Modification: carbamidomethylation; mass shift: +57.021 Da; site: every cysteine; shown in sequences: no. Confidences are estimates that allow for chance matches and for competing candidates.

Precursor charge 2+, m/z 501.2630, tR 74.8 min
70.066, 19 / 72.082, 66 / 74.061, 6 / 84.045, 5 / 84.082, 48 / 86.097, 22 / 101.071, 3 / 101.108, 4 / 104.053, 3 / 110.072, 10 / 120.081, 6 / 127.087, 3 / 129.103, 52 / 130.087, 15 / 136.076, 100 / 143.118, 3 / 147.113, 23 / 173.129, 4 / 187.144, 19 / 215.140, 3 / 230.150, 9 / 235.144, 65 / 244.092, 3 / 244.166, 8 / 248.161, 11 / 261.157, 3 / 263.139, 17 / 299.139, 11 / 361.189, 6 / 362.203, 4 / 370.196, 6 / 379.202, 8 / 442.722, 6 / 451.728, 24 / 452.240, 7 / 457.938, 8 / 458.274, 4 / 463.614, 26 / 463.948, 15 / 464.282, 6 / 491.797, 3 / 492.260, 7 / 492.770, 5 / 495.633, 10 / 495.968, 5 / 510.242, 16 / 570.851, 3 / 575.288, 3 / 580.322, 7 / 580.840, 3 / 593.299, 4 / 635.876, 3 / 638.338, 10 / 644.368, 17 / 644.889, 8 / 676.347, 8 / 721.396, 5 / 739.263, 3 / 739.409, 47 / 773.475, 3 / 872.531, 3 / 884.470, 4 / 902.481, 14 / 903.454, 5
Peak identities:
  147.113 y1
  248.161 y2
  379.202 y3
  510.242 y4
  638.338 y5
  370.196 y6++
  451.728 y7++
  263.139 b2
  129.103 y1-H2O
  130.087 y1-NH3
  230.150 y2-H2O
  361.189 y3-H2O
  442.722 y7-H2O++
  235.144 a2
  492.260 precursor-H2O++
  72.082 immonium V
  74.061 immonium T
  84.082 immonium K-NH3
  101.108 immonium K
  104.053 immonium M
  136.076 immonium Y
Interpretation: VYTKMMTK - very high, 99%
Formula: C44H76N10O12S2; Calculated mass: 1000.5086 Da; Precursor error: +2.9 ppm; Intensity explained: 59%; Protein's organism: Homo sapiens; Stretches of unproven order: none

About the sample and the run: Sample organism: Homo sapiens. Sample details: material: glioblastoma cell line cells. Fragmentation type: HCD.